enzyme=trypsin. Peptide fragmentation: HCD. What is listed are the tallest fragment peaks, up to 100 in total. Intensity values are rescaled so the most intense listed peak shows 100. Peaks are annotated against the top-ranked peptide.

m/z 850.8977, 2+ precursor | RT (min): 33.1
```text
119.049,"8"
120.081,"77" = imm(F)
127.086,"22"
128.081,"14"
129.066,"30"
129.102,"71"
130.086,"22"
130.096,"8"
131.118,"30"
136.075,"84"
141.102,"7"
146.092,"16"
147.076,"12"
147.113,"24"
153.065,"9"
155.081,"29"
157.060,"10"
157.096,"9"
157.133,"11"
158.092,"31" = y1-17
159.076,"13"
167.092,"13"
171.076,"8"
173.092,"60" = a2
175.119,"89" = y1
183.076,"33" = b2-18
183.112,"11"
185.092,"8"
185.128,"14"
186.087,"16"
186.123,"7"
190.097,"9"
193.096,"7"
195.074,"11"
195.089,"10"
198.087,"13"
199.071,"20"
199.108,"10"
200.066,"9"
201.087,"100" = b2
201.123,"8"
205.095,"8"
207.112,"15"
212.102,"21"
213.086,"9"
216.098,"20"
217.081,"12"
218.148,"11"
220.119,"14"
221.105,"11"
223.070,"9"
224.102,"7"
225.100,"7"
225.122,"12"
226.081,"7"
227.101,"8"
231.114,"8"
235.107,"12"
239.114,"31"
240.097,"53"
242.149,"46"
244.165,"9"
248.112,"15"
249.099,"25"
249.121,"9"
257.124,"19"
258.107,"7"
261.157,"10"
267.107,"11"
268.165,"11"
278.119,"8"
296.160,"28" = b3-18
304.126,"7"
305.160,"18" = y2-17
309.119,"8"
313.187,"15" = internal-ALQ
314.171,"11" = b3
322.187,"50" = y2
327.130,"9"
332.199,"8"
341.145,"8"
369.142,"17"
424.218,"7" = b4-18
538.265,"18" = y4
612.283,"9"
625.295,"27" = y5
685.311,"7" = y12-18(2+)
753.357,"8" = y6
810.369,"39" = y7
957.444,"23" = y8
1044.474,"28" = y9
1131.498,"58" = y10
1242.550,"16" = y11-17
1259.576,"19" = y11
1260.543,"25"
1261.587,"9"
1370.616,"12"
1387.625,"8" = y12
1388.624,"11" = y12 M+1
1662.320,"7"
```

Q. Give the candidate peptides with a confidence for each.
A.
- EALQQSSFGQSSEFR: near certain

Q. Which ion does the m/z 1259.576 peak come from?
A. You are looking at y11 at m/z 1259.576, which corresponds to the last 11 residues (QSSFGQSSEFR), charge 1+.

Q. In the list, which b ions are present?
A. b2 and b3.

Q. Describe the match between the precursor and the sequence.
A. Computed m/z 850.8974, giving +0.4 ppm error.

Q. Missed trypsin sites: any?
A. No.